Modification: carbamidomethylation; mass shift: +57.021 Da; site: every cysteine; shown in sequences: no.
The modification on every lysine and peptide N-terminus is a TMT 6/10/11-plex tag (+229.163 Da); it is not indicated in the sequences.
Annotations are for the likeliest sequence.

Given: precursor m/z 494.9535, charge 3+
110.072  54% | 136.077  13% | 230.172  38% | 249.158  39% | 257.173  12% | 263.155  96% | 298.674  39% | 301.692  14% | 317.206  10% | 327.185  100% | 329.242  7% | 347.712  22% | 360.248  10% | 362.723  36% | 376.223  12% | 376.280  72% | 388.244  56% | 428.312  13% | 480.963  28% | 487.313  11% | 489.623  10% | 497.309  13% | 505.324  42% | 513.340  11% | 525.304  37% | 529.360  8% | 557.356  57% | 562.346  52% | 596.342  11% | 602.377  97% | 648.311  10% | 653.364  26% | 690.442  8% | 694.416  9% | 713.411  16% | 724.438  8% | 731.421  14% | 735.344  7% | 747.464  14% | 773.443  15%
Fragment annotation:
- 376.280: y(1)
- 505.324: y(2)
- 602.377: y(3)
- 301.692: y(3)++
- 731.421: y(4)
- 317.206: b(1)
- 388.244: b(2)
- 525.304: b(3)
- 263.155: b(3)++
- 596.342: b(4)
- 298.674: b(4)++
- 653.364: b(5)
- 327.185: b(5)++
- 487.313: y(2)-H2O
- 713.411: y(4)-H2O
- 360.248: a(2)
- 497.309: a(3)
- 110.072: immonium H
- 230.172: whole tag
Match: SAHAGVEPEK, very high, 99%
Calculated monoisotopic mass: 1481.8244 Da; Intensity explained: 66%; Bonds covered: 9 of 9; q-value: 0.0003; Stretches of unproven order: none

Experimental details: Biological source: Desulfitobacterium hafniense DCB-2. Experimental condition: strain: DCB-2; material: cells; extract: OFF-Gel peptide fraction; fraction: 05. The digestion used trypsin. Instrument: Orbitrap Fusion Lumos (fragmentation by HCD).